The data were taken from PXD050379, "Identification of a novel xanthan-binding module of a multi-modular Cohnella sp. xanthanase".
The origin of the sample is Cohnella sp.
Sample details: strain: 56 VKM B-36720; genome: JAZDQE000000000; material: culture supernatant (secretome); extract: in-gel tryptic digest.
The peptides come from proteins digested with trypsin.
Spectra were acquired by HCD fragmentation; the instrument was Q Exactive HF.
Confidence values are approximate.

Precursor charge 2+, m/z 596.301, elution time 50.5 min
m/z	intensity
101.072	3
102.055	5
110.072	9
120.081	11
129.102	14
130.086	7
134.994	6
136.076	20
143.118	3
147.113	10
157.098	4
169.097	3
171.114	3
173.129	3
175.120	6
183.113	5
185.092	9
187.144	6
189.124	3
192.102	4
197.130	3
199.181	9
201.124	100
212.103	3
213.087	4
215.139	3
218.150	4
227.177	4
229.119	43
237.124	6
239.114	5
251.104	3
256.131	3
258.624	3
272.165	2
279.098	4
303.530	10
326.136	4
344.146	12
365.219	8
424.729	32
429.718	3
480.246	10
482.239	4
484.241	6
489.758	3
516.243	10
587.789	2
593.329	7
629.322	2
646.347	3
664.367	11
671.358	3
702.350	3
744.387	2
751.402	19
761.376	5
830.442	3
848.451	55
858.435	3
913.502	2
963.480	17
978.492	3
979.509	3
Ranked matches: no peptide assigned